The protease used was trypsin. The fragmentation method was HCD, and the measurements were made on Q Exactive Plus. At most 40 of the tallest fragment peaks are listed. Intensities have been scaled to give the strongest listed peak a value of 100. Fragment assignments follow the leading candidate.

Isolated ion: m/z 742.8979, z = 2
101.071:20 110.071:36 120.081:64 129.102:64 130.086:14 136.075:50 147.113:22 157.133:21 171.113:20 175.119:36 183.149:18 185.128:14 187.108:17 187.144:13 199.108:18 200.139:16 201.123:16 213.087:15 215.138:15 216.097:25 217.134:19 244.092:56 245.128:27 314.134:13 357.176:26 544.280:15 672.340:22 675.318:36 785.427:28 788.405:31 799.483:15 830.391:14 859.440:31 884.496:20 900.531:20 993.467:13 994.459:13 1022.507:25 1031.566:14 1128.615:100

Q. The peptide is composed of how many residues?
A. Number of residues: 13.

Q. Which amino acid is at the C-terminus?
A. It is arginine (R).

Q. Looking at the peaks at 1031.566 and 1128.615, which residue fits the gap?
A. Spacing 97.049 -> proline (P), residue mass 97.053.

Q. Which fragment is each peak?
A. 175.119: y1, 544.280: y5, 672.340: y6, 785.427: y7, 884.496: y8, 1031.566: y9, 1128.615: y10, 244.092: b2, 357.176: b3, 216.097: a2, 101.071: Imm-Q, 120.081: Imm-F

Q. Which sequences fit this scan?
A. NELPFVIQGQSPR [0.99]